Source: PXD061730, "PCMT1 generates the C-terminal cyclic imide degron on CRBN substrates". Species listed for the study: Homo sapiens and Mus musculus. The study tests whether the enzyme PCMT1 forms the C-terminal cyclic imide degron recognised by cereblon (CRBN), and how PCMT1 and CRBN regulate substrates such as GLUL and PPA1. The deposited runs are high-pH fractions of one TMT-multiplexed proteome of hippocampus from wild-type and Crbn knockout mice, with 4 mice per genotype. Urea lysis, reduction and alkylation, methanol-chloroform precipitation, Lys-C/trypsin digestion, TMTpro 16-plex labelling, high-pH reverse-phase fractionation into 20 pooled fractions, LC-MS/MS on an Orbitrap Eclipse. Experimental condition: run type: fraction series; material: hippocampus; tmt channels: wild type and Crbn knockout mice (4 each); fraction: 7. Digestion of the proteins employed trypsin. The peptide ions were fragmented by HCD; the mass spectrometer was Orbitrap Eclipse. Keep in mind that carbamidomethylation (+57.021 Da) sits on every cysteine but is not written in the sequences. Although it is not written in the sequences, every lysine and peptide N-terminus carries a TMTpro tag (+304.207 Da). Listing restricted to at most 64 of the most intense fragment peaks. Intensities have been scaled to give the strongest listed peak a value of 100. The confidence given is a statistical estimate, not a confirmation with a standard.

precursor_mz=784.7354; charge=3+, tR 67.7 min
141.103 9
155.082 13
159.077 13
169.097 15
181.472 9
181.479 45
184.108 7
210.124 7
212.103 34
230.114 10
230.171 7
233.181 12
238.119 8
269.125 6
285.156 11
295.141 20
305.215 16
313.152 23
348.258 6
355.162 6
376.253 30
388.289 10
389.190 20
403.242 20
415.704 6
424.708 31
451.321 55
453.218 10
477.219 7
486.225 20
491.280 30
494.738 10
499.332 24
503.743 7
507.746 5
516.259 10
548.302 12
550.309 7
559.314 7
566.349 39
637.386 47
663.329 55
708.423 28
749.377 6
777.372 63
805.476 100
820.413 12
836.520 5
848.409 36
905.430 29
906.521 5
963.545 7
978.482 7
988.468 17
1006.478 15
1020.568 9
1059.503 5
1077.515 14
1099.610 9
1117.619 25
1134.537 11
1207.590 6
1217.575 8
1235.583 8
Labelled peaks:
451.321 → y1 +K
566.349 → y2 +D
637.386 → y3 +A
708.423 → y4 +A
805.476 → y5 +P
403.242 → y5 2+
906.521 → y6 +T
963.545 → y7 +G
1020.568 → y8 +G
1117.619 → y9 +P
559.314 → y9 2+
376.253 → b1 +A
491.280 → b2 +D
548.302 → b3 +G
663.329 → b4 +D
777.372 → b5 +N
848.409 → b6 +A
905.430 → b7 +G
1006.478 → b8 +T
1077.515 → b9 +A
1134.537 → b10 +G
1235.583 → b11 +T
1099.610 → y9-H2O
550.309 → y9-H2O 2+
988.468 → b8-H2O
1059.503 → b9-H2O
1217.575 → b11-H2O
348.258 → a1
749.377 → a5
820.413 → a6
978.482 → a8
1207.590 → a11
141.103 → int. PA-CO
155.082 → int. PG
159.077 → int. GT
169.097 → int. PA
212.103 → int. PGG
230.114 → int. AGT
313.152 → int. GTPG
355.162 → int. PAAD
305.215 → cleaved tag
Peptide call: ADGDNAGTAGTPGGTPAADK (99%)
Molecular formula: C85[13C]14H160N24[15N]4O37
Calculated mass: 2351.1850 Da
Mass error: -0.3 ppm
Share of listed intensity explained: 75%
Bond coverage: 19 of 19
Protein's organism: Mus musculus
Measured neutral mass: 2351.184 Da